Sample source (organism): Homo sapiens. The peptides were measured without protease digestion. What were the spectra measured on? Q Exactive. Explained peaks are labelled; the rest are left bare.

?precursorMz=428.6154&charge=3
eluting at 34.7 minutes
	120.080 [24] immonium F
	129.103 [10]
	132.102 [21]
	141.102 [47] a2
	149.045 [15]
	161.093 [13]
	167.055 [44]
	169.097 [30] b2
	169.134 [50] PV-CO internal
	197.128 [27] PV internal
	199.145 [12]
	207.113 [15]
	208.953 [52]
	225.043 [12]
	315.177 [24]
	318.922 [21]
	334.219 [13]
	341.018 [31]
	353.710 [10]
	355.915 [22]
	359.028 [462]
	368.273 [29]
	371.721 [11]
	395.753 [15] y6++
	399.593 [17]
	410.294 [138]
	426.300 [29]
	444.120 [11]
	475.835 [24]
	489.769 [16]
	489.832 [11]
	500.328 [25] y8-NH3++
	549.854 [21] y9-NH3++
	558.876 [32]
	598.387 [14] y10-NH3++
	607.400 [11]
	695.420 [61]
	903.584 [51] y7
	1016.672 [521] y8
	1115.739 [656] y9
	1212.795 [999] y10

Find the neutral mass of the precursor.
Mass (neutral) 1282.824 Da, computed as (m/z − 1.00728) × 3.

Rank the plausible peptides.
APVLLLRARKF
Confidence: 0.98
Also possible: none

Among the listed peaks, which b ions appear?
b2.